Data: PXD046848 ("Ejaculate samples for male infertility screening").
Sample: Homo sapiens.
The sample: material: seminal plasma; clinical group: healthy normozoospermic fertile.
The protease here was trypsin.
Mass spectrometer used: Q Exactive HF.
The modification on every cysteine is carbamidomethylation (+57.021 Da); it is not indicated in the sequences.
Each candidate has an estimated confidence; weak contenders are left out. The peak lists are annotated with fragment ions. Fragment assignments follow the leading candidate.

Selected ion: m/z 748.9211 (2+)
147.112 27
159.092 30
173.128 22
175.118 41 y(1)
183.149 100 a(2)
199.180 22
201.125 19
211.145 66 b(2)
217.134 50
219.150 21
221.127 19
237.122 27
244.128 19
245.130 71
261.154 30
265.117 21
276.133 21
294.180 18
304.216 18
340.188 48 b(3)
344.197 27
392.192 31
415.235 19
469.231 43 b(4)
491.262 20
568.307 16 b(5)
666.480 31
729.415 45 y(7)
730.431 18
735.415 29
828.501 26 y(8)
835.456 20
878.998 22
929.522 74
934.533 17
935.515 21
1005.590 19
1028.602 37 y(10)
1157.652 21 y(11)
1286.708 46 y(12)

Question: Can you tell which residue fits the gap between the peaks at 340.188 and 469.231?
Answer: For a gap of 129.043, the match is glutamate (E), with residue mass 129.043.

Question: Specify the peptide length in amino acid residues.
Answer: A total of 14 residues.

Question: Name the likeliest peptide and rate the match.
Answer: PLEEVTVAEVLAAR (prob. 99%)